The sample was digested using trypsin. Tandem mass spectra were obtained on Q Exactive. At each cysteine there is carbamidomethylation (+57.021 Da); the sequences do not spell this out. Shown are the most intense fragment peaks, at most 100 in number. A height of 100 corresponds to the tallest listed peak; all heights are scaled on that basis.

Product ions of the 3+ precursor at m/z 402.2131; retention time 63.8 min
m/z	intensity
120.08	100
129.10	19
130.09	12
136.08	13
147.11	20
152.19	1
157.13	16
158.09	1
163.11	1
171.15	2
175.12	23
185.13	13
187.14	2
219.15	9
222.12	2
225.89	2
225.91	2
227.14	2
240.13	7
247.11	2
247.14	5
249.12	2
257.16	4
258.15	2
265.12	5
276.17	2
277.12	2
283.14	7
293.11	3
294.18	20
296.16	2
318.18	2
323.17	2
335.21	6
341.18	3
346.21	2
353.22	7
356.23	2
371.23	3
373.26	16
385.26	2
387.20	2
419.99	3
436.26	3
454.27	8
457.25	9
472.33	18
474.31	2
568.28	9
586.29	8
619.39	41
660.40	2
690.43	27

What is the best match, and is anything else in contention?
EKLTFEYFK
Match probability: 99%

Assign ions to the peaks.
mz,ion
147.11,y1
294.18,y2
457.25,y3
586.29,y4
258.15,b2
371.23,b3
129.10,y1-H2O
130.09,y1-NH3
276.17,y2-H2O
568.28,y4-H2O
240.13,b2-H2O
353.22,b3-H2O
454.27,b4-H2O
249.12,int(TF)
265.12,int(EY-CO)
277.12,int(FE)
293.11,int(EY)
120.08,immonium F
136.08,immonium Y